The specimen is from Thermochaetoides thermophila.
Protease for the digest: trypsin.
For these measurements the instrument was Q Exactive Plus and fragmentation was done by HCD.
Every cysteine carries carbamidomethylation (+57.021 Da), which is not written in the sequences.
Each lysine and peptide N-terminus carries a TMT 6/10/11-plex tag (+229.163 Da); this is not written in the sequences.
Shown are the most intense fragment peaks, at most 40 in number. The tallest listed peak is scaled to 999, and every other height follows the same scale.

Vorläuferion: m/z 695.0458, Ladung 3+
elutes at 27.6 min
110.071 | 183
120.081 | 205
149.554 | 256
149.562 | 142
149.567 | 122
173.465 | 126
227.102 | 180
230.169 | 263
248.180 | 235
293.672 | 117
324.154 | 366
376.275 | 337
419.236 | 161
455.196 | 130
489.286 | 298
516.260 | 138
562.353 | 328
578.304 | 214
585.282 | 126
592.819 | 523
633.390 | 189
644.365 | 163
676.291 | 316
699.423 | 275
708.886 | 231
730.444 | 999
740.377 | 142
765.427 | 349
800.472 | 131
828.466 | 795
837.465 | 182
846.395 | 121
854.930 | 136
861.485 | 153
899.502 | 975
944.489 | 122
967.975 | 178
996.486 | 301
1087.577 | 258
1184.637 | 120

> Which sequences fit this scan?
{"ATSPLEAPPEMPAWK": "almost certain"}

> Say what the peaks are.
int PE: 227.102
whole tag: 230.169
int PPE: 324.154
y1: 376.275
int PPEM: 455.196
b3: 489.286
y2: 562.353
y8^2+: 592.819
y3: 633.390
b5: 699.423
y4: 730.444
a6: 800.472
b6: 828.466
y5: 861.485
b7: 899.502
y7: 1087.577
y8: 1184.637

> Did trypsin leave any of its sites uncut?
None present.